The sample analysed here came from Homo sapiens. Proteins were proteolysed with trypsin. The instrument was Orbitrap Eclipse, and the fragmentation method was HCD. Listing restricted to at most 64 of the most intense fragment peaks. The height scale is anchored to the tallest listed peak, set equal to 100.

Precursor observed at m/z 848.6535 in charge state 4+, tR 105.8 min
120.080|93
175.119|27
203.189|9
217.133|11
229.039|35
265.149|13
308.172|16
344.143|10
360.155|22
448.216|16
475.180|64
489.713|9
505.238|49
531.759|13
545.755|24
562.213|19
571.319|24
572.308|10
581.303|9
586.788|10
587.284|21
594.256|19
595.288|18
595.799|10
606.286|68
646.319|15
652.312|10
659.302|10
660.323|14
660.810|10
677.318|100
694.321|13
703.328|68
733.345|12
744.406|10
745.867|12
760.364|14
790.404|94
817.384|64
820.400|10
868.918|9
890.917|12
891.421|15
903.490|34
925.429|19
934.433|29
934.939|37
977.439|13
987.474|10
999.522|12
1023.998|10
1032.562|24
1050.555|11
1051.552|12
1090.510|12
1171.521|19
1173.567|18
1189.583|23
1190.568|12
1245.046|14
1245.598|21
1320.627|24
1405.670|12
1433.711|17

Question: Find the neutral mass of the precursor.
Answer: Mass (neutral) 3390.585 Da, computed as (m/z − 1.00728) × 4.

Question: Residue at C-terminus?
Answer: Arginine, i.e. R.

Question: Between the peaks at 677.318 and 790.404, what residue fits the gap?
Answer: gap=113.086; residue=leucine or isoleucine (L/I); residue mass=113.084

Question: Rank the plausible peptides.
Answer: VAHLGC(+57.02)HSDLVTDLDFSPFDDFLLATGSADR, confident

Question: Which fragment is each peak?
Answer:
120.08: imm(F)
175.12: y(1)
308.17: b(3)
344.14: int. DLD
360.16: int. PFD
448.22: y(4)
475.18: int. PFDD
505.24: y(5)
545.76: b(10)++
595.29: b(11)++
606.29: y(6)
659.30: y(7)-H2O
677.32: y(7)
694.32: b(13)-H2O++
703.33: b(13)++
790.40: y(8)
817.38: b(15)++
890.92: b(16)++
891.42: b(16)++ M+1
903.49: y(9)
925.43: b(17)-H2O++
934.43: b(17)++
934.94: b(17)++ M+1
977.44: b(9)
1032.56: y(10)-H2O
1050.56: y(10)
1051.55: y(10) M+1
1090.51: b(10)
1171.52: b(21)++
1189.58: b(11)
1245.05: b(22)++
1405.67: b(13)

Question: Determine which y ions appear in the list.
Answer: y1, y4, y5, y6, y7, y8, y9 and y10.